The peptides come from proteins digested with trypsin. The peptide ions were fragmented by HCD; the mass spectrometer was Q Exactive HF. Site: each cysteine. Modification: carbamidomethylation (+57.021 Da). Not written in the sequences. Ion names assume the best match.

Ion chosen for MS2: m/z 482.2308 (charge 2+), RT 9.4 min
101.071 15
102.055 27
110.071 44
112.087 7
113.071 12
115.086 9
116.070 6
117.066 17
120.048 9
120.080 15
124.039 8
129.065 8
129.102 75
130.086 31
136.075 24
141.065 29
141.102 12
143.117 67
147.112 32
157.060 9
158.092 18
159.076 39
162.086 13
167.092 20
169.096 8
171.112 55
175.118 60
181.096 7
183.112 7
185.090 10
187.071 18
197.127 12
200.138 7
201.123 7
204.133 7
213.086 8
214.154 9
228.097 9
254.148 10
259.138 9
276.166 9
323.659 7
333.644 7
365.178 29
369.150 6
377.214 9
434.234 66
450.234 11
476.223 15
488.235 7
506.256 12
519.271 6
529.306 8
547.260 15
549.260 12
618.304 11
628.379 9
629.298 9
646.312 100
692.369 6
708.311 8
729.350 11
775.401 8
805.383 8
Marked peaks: 175.118 is y1 +R, 276.166 is y2 +T, 377.214 is y3 +T, 434.234 is y4 +G, 549.260 is y5 +D, 646.312 is y6 +P, 323.659 is y6++, 171.112 is b2 +GL, 158.092 is y1-NH3, 259.138 is y2-NH3, 729.350 is y7-CH4SO, 254.148 is b3-CH4SO, 143.117 is a2, 450.234 is p-CH4SO++, 112.087 is imm(R-NH3)
Potential peptides:
#1 GLM[Oxidation]PDGTTR	almost certain
Monoisotopic mass: 962.4491 Da; Precursor mass error: -2.2 ppm; Matched intensity: 38%; Bond coverage: 7 of 8; Residues the ladder does not order: G1-L2